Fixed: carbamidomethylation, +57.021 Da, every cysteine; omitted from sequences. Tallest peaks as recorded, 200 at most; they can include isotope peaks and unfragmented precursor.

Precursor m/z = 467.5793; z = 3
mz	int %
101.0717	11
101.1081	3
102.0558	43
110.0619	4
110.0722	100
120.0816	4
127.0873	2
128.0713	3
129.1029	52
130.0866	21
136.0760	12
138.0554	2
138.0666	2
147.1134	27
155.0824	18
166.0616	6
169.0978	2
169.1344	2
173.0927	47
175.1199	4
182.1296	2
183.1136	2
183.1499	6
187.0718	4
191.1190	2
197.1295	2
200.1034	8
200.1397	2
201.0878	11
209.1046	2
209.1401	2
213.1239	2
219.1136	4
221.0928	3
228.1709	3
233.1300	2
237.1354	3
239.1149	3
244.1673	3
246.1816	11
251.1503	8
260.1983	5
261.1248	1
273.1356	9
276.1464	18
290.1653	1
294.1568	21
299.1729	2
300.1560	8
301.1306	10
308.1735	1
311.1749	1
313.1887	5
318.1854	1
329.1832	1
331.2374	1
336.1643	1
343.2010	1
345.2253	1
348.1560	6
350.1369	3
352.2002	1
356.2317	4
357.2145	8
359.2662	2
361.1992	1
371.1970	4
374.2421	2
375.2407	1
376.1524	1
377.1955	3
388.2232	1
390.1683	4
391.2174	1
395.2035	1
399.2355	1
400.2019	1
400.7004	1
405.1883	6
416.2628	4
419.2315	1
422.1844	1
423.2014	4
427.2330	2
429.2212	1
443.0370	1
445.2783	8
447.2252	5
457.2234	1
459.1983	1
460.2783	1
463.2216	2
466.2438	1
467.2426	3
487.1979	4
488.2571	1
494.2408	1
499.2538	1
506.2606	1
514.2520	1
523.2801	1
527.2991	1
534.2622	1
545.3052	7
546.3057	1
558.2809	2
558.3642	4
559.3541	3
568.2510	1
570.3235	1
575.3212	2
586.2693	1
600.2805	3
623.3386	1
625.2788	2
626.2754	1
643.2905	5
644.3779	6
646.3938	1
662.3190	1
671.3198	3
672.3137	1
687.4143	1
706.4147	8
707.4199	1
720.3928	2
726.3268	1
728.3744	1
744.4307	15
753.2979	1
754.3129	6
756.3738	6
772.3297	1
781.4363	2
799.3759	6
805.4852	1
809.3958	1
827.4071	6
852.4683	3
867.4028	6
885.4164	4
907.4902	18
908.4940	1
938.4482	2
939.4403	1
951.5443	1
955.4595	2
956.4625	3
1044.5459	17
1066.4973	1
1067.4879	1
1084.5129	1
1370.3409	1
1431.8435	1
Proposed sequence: AEGVHYGELAQVK (0.99)
Mods: none
Mass error: +4.6 ppm
Backbone bonds with an ion: 10 of 12
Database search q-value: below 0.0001
Protein match: V-type ATP synthase beta chain (atpB, A0A0B7GT84)
Protein positions: 20-32
Order not fixed by the main ion series: A1-E2, G3-V4
Fragment annotation: imm. Q at 101.0717 | imm. K at 101.1081 | imm. E at 102.0558 | imm. H at 110.0722 | y1-H2O at 129.1029 | y1-NH3 at 130.0866 | imm. Y at 136.0760 | y1 at 147.1134 | a2 at 173.0927 | int EG at 187.0718 | int AQ at 200.1034 | b2 at 201.0878 | int VH-CO at 209.1401 | int YG at 221.0928 | int VH at 237.1354 | y2 at 246.1816 | int HY-CO at 273.1356 | int GVH at 294.1568 | int AQV at 299.1729 | int GEL at 300.1560 | int HY at 301.1306 | int LAQ at 313.1887 | int YGE at 350.1369 | y3-H2O at 356.2317 | y3-NH3 at 357.2145 | int GELA at 371.1970 | y3 at 374.2421 | int VHY at 400.2019 | b8²⁺ at 422.1844 | int EGVH at 423.2014 | y4 at 445.2783 | int GVHY at 457.2234 | int YGEL at 463.2216 | a5 at 466.2438 | int HYGE at 487.1979 | b5 at 494.2408 | b10²⁺ at 514.2520 | y5 at 558.3642 | y6 at 687.4143 | y7 at 744.4307 | y8 at 907.4902 | y8 13C at 908.4940 | b9-H2O at 938.4482 | b9 at 956.4625 | y9 at 1044.5459
Likely interfering peptide: KVFAEVLK, 2+, precursor 467.29. Ions: b2 at 228.1709 | y2 at 260.1983 | y3 at 359.2662 | b3 at 375.2407 | b5 at 575.3212 | y6 at 706.4147 | y7 at 805.4852

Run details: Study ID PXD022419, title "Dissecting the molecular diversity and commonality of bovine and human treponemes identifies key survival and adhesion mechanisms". Sample conditions: material: cell pellet. Protease: trypsin. The instrument used was Q Exactive.